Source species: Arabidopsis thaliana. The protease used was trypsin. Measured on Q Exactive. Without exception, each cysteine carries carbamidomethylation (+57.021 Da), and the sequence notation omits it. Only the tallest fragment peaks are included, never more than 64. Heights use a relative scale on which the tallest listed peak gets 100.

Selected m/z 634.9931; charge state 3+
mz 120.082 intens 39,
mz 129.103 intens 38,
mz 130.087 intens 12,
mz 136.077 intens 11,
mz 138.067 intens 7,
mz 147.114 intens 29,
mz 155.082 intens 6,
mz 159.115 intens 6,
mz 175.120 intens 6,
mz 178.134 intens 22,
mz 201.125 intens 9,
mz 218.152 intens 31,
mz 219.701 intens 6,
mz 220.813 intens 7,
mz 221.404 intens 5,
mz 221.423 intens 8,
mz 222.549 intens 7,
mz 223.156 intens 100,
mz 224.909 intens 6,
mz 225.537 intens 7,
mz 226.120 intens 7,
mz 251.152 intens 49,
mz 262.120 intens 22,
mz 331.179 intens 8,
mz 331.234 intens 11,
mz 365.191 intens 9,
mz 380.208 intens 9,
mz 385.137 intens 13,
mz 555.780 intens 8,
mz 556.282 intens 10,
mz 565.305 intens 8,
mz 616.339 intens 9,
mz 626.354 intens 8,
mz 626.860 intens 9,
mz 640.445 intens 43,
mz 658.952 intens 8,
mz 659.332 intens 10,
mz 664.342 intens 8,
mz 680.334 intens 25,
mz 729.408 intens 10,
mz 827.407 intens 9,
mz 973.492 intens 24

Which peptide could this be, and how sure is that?
* HIFNFSLNHIDSLM(ox)AK 99%

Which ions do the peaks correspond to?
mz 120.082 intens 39 [imm F],
mz 129.103 intens 38 [y1-H2O],
mz 130.087 intens 12 [y1-NH3],
mz 136.077 intens 11 [n/a],
mz 138.067 intens 7 [n/a],
mz 147.114 intens 29 [y1],
mz 155.082 intens 6 [n/a],
mz 159.115 intens 6 [n/a],
mz 175.120 intens 6 [n/a],
mz 178.134 intens 22 [n/a],
mz 201.125 intens 9 [y2-NH3],
mz 218.152 intens 31 [y2],
mz 219.701 intens 6 [n/a],
mz 220.813 intens 7 [n/a],
mz 221.404 intens 5 [n/a],
mz 221.423 intens 8 [n/a],
mz 222.549 intens 7 [n/a],
mz 223.156 intens 100 [a2],
mz 224.909 intens 6 [n/a],
mz 225.537 intens 7 [n/a],
mz 226.120 intens 7 [n/a],
mz 251.152 intens 49 [b2],
mz 262.120 intens 22 [internal-FN],
mz 331.179 intens 8 [n/a],
mz 331.234 intens 11 [n/a],
mz 365.191 intens 9 [y3],
mz 380.208 intens 9 [b3-H2O],
mz 385.137 intens 13 [n/a],
mz 555.780 intens 8 [b9^2+],
mz 556.282 intens 10 [b9^2+ 13C],
mz 565.305 intens 8 [y5],
mz 616.339 intens 9 [y6-CH4SO],
mz 626.354 intens 8 [n/a],
mz 626.860 intens 9 [n/a],
mz 640.445 intens 43 [n/a],
mz 658.952 intens 8 [n/a],
mz 659.332 intens 10 [b5],
mz 664.342 intens 8 [n/a],
mz 680.334 intens 25 [y6],
mz 729.408 intens 10 [n/a],
mz 827.407 intens 9 [n/a],
mz 973.492 intens 24 [b8]